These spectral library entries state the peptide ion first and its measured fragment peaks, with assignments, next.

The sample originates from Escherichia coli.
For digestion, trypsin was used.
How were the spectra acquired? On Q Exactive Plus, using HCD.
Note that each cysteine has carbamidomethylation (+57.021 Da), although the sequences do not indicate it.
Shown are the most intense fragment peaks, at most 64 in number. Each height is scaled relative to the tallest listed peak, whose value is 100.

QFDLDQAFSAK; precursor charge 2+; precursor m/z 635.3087
100.055|5
101.071|3 a1
120.081|67 F immonium
129.102|38 y1-H2O
130.065|5
130.087|3 y1-NH3
132.081|8
141.102|5
147.113|5 y1
159.092|16
159.113|6
169.097|5
175.087|64
175.119|8
187.087|12
201.123|3 y2-NH3
218.150|4 y2
228.170|6
230.128|4
231.112|10
245.076|6
248.139|6 a2
258.124|3 b2-H2O
259.108|3 b2-NH3
285.087|3
298.140|4
302.113|4
305.182|8 y3
306.160|38
314.098|14
315.204|3
332.108|12
334.155|23
374.135|4 b3-NH3
375.235|8
413.166|14
428.287|6
431.178|7
449.182|7
450.743|19
452.251|5 y4
474.303|9
523.288|7 y5
539.317|4
557.327|4
571.333|3
601.264|3 b5-H2O
603.345|12
626.302|15 precursor-H2O²⁺
651.344|6 y6
654.348|7
672.356|17
708.354|3
728.911|5
732.388|12
766.373|12 y7
786.417|21
803.425|13
879.455|10 y8
900.478|100
994.481|7 y9
1005.514|5
1013.561|17
1141.659|8
Probability correct: 99%

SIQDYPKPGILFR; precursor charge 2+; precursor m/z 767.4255
110.072|3
120.081|7 F immonium
129.102|68
130.086|2
136.076|9 Y immonium
143.118|3 internal-GI-CO
147.113|5
151.404|2
159.092|3
171.113|3 internal-GI
173.129|32 a2
175.119|14 y1
186.124|3
189.087|2
199.072|2
201.123|13 b2
216.098|9 internal-QD-CO
226.155|19 internal-PK
244.093|32 internal-QD
251.121|11
261.121|4 internal-YP
276.170|10
322.188|2 y2
329.182|7 b3
357.172|2
407.155|3 internal-QDY
412.102|2
415.766|2 y7²⁺
444.209|32 b4
464.293|5 y8²⁺
545.824|17 y9²⁺
579.275|10 a5
603.333|4 y10²⁺
607.268|8 b5
627.875|8
658.361|8 y11-H2O²⁺
658.854|13 y11-NH3²⁺
661.316|3
667.367|25 y11²⁺
673.383|4
702.429|47 y6
758.398|3
787.475|2
823.419|10
830.509|3
858.428|3
887.428|21
888.411|13
900.546|2
927.576|100 y8
948.457|3
958.498|3 a9
961.520|7
986.490|3 b9
1063.538|3
1090.636|14 y9
1116.601|3
1125.647|13
1126.656|34
1205.665|15 y10
1206.645|9
1316.684|3
1321.613|4
1333.703|8
Probability correct: 99%

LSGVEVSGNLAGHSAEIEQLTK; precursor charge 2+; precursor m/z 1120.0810
229.118|8 internal-VE
240.132|10 b3-H2O
248.160|47 y2
318.532|8
329.218|33 a4
355.159|10
357.213|15 b4
361.243|34 y3
371.193|8 internal-IEQ
373.172|9 internal-SGVE
458.262|8 a5
472.244|36
486.256|30 b5
488.850|11
489.303|50 y4
555.281|10
557.327|31 a6
585.325|29 b6
618.347|52 y5
619.340|9
731.434|32 y6
802.412|9 b17-H2O²⁺
812.542|8
826.394|10 b9-NH3
828.414|11
843.417|12 b9
860.481|8 y7
877.467|30 y17²⁺
886.032|8
928.480|9
931.507|10 y8
940.474|13
941.974|10 y18²⁺
956.500|34 b10
1018.537|59 y9
1019.526|12
1027.556|13 b11
1066.536|15 b12-H2O
1084.556|9 b12
1111.069|56 precursor-H2O²⁺
1111.571|89 precursor-NH3²⁺
1111.798|9
1155.604|36 y10
1212.619|83 y11
1243.045|9
1283.672|63 y12
1308.626|17
1396.725|15 y13
1407.667|11
1508.742|32 b16
1509.716|10
1510.766|12 y14
1567.797|60 y15
1621.820|34 b17
1654.836|100 y16
1655.819|60
1750.847|16 b18
1751.828|13
1753.883|13 y17
1771.089|10
1882.932|15 y18
1991.978|12 b20
1992.971|17 b20 iso1
2210.095|11
Probability correct: 99%